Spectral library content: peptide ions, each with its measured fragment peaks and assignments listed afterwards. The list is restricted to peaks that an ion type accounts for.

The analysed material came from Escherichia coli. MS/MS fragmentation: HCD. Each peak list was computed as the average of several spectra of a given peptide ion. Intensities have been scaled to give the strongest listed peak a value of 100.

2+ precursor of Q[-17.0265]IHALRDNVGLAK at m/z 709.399
mass=110.072, height=35 imm. H
mass=129.103, height=64 y1-H2O+
mass=130.087, height=25 y1-NH3+
mass=143.119, height=4 internal GL-CO
mass=147.114, height=49 y1+
mass=171.114, height=4 internal GL
mass=200.141, height=13 y2-H2O+
mass=201.125, height=4 y2-NH3+
mass=218.152, height=58 y2+
mass=331.236, height=10 y3+
mass=334.190, height=5 a3+
mass=362.185, height=21 b3+
mass=388.258, height=23 y4+
mass=433.222, height=13 b4+
mass=466.248, height=18 b8++
mass=515.779, height=13 b9++
mass=544.289, height=100 b10++
mass=546.307, height=4 b5+
mass=597.344, height=8 y11++
mass=600.832, height=25 b11++
mass=601.343, height=14 b11++ M+1
mass=636.351, height=13 b12++
mass=700.401, height=15 parent-H2O++
mass=700.894, height=26 parent-NH3++
mass=817.438, height=12 b7+
mass=872.504, height=6 y8+
mass=931.481, height=10 b8+
mass=985.584, height=8 y9+
mass=1002.557, height=13 a9+
mass=1030.551, height=14 b9+
mass=1056.623, height=8 y10+
mass=1087.572, height=36 b10+
mass=1172.661, height=20 a11+
mass=1200.659, height=35 b11+
mass=1243.703, height=12 a12+
mass=1271.697, height=26 b12+
Confidence: confident

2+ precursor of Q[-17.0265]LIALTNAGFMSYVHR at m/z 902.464
mass=136.076, height=11 imm. Y
mass=175.119, height=29 y1+
mass=186.088, height=3 internal NA
mass=187.144, height=4 internal LT-CO
mass=197.129, height=12 a2+
mass=199.181, height=4 internal LI-CO
mass=215.139, height=19 internal LT
mass=216.098, height=7 internal TN
mass=225.124, height=3 b2+
mass=227.176, height=3 internal LI
mass=263.139, height=4 internal YV
mass=268.166, height=8 internal ALT-H2O
mass=286.176, height=19 internal ALT
mass=287.135, height=4 internal TNA
mass=310.213, height=21 a3+
mass=311.173, height=4 internal LTN-H2O
mass=312.180, height=20 y2+
mass=329.183, height=4 internal LTN
mass=338.208, height=100 b3+
mass=381.250, height=9 a4+
mass=409.245, height=95 b4+
mass=411.248, height=11 y3+
mass=522.331, height=17 b5+
mass=574.312, height=9 y4+
mass=605.367, height=9 b6-H2O+
mass=623.378, height=14 b6+
mass=633.291, height=4 y11-NH3++
mass=641.804, height=6 y11++
mass=661.344, height=20 y5+
mass=698.345, height=4 y12++
mass=792.383, height=24 y6+
mass=808.460, height=17 b8+
mass=893.951, height=6 parent-NH3++
mass=939.453, height=16 y7+
mass=996.473, height=65 y8+
mass=1067.510, height=37 y9+
mass=1164.530, height=9 y10-NH3+
mass=1181.551, height=51 y10+
mass=1265.579, height=12 y11-NH3+
mass=1282.602, height=70 y11+
mass=1395.685, height=17 y12+
mass=1466.725, height=8 y13+
Confidence: confident

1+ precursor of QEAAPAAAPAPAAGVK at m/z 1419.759
mass=101.072, height=2 a1+
mass=258.110, height=2 b2+
mass=297.155, height=5 internal PAAG
mass=303.202, height=5 y3+
mass=329.145, height=5 b3+
mass=374.239, height=7 y4+
mass=396.223, height=10 internal PAAGV
mass=400.182, height=9 b4+
mass=465.245, height=5 internal PAPAAG
mass=497.238, height=3 b5+
mass=542.329, height=67 y6+
mass=568.271, height=7 b6+
mass=611.313, height=1 a7+
mass=613.367, height=4 y7+
mass=639.309, height=11 b7+
mass=692.333, height=2 b8-H2O+
mass=693.319, height=6 b8-NH3+
mass=710.424, height=100 y8+
mass=781.456, height=32 y9+
mass=807.403, height=3 b9+
mass=852.494, height=14 y10+
mass=860.433, height=3 b10-H2O+
mass=878.435, height=6 b10+
mass=923.524, height=2 y11+
mass=1020.583, height=37 y12+
mass=1028.514, height=1 b12-H2O+
mass=1046.528, height=3 b12+
mass=1091.625, height=8 y13+
mass=1117.554, height=2 b13+
mass=1162.658, height=6 y14+
mass=1273.651, height=3 b15+
mass=1401.750, height=19 parent-H2O+
mass=1402.734, height=55 parent-NH3+
Confidence: confident